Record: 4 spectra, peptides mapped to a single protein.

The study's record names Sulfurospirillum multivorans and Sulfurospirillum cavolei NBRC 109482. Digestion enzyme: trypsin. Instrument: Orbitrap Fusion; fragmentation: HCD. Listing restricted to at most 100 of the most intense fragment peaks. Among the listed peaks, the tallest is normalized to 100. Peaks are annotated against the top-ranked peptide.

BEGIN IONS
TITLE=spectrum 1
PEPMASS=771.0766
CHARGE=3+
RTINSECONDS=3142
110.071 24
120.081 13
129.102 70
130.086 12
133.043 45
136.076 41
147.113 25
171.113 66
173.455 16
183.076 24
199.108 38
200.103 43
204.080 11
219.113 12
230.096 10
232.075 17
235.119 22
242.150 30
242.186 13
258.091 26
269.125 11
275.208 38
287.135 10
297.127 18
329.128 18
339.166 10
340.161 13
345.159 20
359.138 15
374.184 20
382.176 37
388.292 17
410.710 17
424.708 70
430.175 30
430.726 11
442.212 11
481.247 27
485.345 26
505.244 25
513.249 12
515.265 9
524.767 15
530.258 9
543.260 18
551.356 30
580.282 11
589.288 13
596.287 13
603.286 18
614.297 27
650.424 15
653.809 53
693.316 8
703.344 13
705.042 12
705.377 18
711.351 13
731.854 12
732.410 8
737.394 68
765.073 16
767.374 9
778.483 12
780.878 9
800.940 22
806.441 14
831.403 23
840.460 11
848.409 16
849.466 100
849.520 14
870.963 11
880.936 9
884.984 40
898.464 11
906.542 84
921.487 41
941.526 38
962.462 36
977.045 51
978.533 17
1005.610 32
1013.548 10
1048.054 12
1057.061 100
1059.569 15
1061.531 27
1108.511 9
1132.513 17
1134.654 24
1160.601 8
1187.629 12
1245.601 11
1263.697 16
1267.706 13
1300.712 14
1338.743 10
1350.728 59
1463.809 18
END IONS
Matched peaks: 147.11 y1 +K, 275.21 y2 +K, 388.29 y3 +L, 551.36 y4 +Y, 650.42 y5 +V, 778.48 y6 +Q, 849.52 y7 +A, 906.54 y8 +G, 1005.61 y9 +V, 1134.65 y10 +E, 1263.70 y11 +E, 1350.73 y12 +S, 1463.81 y13 +L, 732.41 y13²⁺, 800.94 y14²⁺ +H, 849.47 y15²⁺ +P, 884.98 y16²⁺ +A, 941.53 y17²⁺ +L, 977.05 y18²⁺ +A, 1057.06 y19²⁺ +C[Carbamidomethyl], 705.04 y19³⁺, 737.39 y20³⁺ +P, 199.11 b2 +TP, 359.14 b3 +C[Carbamidomethyl], 430.18 b4 +A, 543.26 b5 +L, 614.30 b6 +A, 711.35 b7 +P, 848.41 b8 +H, 424.71 b8²⁺, 481.25 b9²⁺ +L, 524.77 b10²⁺ +S, 589.29 b11²⁺ +E, 653.81 b12²⁺ +E, 703.34 b13²⁺ +V, 731.85 b14²⁺ +G, 767.37 b15²⁺ +A, 831.40 b16²⁺ +Q, 880.94 b17²⁺ +V, 962.46 b18²⁺ +Y, 129.10 y1-H2O, 130.09 y1-NH3, 840.46 y15-H2O²⁺, 1048.05 y19-H2O²⁺, 596.29 b6-H2O, 580.28 b11-H2O²⁺, 171.11 a2, 515.27 a5, 765.07 prec-H2O³⁺, 200.10 int. AQ, 204.08 int. C[Carbamidomethyl]A-CO, 230.10 int. PC[Carbamidomethyl]-CO, 232.08 int. C[Carbamidomethyl]A, 235.12 int. PH, 242.19 int. LK, 258.09 int. PC[Carbamidomethyl], 329.13 int. PC[Carbamidomethyl]A, 345.16 int. C[Carbamidomethyl]AL, 442.21 int. PC[Carbamidomethyl]AL, 513.25 int. PC[Carbamidomethyl]ALA, 693.32 int. PHLSEE, 110.07 imm(H), 133.04 imm(C(cam)), 136.08 imm(Y), 705.38 y19³⁺ M+1
Rank 1: TPC[Carbamidomethyl]ALAPHLSEEVGAQVYLKK, probable or PTC[Carbamidomethyl]ALAPHLSEEVGAQVYLKK, outside chance
Two adjacent residues could be the other way round.
Probably mixed in: AFYVVGSDVVGPM[Oxidation]GK (2+), giving 219.11 b2, 382.18 b3, 505.24 y5, 1061.53 y11, 1160.60 y12

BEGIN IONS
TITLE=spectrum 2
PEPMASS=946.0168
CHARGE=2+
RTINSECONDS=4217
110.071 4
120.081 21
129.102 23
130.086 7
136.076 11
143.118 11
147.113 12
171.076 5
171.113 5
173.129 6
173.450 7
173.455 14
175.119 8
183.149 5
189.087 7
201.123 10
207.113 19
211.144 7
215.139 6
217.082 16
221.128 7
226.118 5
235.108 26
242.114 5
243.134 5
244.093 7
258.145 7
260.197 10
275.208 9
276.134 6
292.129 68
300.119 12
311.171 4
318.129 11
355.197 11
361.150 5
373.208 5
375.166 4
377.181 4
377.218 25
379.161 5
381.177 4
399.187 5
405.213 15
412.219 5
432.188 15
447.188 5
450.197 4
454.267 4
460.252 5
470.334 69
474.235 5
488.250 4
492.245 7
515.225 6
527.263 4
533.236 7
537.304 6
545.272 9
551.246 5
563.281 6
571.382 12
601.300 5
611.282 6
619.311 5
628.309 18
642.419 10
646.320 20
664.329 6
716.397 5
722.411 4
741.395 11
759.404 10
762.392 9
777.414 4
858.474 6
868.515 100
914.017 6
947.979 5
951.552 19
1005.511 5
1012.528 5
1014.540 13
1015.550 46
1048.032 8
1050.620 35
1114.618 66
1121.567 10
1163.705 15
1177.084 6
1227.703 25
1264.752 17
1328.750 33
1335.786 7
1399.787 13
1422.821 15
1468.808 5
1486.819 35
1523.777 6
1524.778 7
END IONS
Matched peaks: 147.11 y1 +K, 260.20 y2 +L, 470.33 y4 +PL, 571.38 y5 +T, 642.42 y6 +A, 868.52 y8 +PE, 1015.55 y9 +M[Oxidation], 1114.62 y10 +V, 1227.70 y11 +I, 1328.75 y12 +T, 1399.79 y13 +A, 1486.82 y14 +S, 235.11 b2 +SF, 292.13 b3 +G, 405.21 b4 +I, 492.25 b5 +S, 563.28 b6 +A, 664.33 b7 +T, 777.41 b8 +I, 129.10 y1-H2O, 130.09 y1-NH3, 951.55 y9-CH4SO, 1050.62 y10-CH4SO, 1163.71 y11-CH4SO, 1264.75 y12-CH4SO, 1335.79 y13-CH4SO, 1422.82 y14-CH4SO, 1468.81 y14-H2O, 474.24 b5-H2O, 545.27 b6-H2O, 646.32 b7-H2O, 759.40 b8-H2O, 858.47 b9-H2O, 1005.51 b10-H2O, 207.11 a2, 377.22 a4, 914.02 prec-CH4SO²⁺, 143.12 int. GI-CO, 171.11 int. GI, 173.13 int. IS-CO, 183.15 int. PL-CO, 201.12 int. IS, 211.14 int. PL, 215.14 int. TI, 258.15 int. GIS, 373.21 int. ISAT, 399.19 int. PEAT, 120.08 imm(F)
Rank 1: SFGISATIVM[Oxidation]PEATPLLK, secure

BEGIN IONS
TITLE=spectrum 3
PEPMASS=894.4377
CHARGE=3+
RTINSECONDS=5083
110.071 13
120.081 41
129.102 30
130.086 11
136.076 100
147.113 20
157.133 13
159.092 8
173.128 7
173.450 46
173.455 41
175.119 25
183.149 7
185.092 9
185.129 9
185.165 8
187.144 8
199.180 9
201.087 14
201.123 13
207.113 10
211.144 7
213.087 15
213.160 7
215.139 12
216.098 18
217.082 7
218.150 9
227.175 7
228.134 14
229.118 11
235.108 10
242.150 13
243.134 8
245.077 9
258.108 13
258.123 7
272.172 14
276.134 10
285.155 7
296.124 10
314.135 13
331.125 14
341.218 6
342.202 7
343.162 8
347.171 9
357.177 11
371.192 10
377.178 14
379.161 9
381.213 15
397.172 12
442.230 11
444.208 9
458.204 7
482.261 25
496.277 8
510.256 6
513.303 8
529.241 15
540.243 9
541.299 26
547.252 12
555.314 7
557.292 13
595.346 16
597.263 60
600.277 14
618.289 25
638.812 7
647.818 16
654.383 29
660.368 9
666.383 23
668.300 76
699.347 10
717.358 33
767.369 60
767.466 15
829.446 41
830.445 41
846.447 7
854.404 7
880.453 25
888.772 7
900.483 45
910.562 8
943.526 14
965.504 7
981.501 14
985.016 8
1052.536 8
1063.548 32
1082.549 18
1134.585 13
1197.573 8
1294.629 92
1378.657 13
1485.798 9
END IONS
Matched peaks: 147.11 y1 +K, 218.15 y2 +A, 381.21 y3 +Y, 482.26 y4 +T, 595.35 y5 +L, 666.38 y6 +A, 829.45 y7 +Y, 900.48 y8 +A, 1063.55 y9 +Y, 1134.59 y10 +A, 1378.66 y12 +DE, 185.13 b2 +AL, 242.15 b3 +G, 442.23 b5 +AE, 541.30 b6 +V, 654.38 b7 +I, 767.47 b8 +L, 129.10 y1-H2O, 130.09 y1-NH3, 201.12 y2-NH3, 157.13 a2, 513.30 a6, 258.11 int. GAE, 342.20 int. EVI, 357.18 int. GAEV, 371.19 int. LGAE, 136.08 imm(Y)
Rank 1: ALGAEVILSGDNYDEAYAYALTYAK, secure
Probably mixed in: EAFQAAVLINTDLPDTTLVAGYSDR (3+), giving 175.12 y1, 201.09 b2, 377.18 y3, 540.24 y4, 547.25 b5, 597.26 y5, 618.29 b6, 668.30 y6, 717.36 b7, 767.37 y7, 830.45 b8, 880.45 y8, 943.53 b9, 981.50 y9, 1082.55 y10, 1197.57 y11, 1294.63 y12

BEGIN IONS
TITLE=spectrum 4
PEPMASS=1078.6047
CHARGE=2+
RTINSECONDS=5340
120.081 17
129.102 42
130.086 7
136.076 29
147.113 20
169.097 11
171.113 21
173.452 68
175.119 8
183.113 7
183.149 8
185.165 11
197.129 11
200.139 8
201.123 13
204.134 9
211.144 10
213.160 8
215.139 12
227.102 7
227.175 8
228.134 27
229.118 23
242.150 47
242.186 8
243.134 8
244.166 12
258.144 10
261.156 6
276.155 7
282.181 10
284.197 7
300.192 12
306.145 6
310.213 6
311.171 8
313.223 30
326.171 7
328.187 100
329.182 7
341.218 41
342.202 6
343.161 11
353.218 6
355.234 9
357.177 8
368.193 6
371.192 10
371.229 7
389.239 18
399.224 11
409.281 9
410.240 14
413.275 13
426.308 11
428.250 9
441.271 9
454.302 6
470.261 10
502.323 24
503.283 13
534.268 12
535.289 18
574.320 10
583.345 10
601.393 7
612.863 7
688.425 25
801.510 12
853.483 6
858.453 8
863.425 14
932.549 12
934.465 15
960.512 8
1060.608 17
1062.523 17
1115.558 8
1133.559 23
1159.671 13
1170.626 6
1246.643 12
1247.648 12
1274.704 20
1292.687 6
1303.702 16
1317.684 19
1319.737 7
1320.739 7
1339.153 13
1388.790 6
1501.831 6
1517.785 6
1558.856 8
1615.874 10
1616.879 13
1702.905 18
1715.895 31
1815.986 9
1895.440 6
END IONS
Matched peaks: 147.11 y1 +K, 276.16 y2 +E, 389.24 y3 +I, 502.32 y4 +I, 601.39 y5 +V, 688.43 y6 +S, 801.51 y7 +L, 932.55 y8 +M, 1060.61 y9 +Q, 1159.67 y10 +V, 1274.70 y11 +D, 1501.83 y13 +NI, 1558.86 y14 +G, 1615.87 y15 +G, 1702.91 y16 +S, 1815.99 y17 +L, 171.11 b2 +IG, 242.15 b3 +A, 341.22 b4 +V, 454.30 b5 +L, 129.10 y1-H2O, 130.09 y1-NH3, 258.14 y2-H2O, 371.23 y3-H2O, 313.22 a4, 426.31 a5, 228.13 int. GAV, 282.18 int. VLS-H2O, 284.20 int. AVL, 300.19 int. VLS, 343.16 int. NID, 413.28 int. LSVI, 1616.88 y15 M+1
Rank 1: IGAVLSGGNIDVQMLSVIIEK, secure
Probably mixed in: IDVIPTSLALAQASLESGWGK (2+), giving 204.13 y2, 229.12 b2, 328.19 b3, 441.27 b4, 534.27 y5, 863.43 y8, 934.47 y9, 1062.52 y10, 1133.56 y11, 1246.64 y12, 1317.68 y13, 1715.90 y17

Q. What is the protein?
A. Threonine ammonia-lyase (tdcB, A0AA86ANU8, Sulfurospirillum multivorans).

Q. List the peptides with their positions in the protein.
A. TPCALAPHLSEEVGAQVYLKK (21-41), SFGISATIVMPEATPLLK (89-106), ALGAEVILSGDNYDEAYAYALTYAK (112-136), IGAVLSGGNIDVQMLSVIIEK (298-318).

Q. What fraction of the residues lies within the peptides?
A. A total of 85 of 403 residues (21%).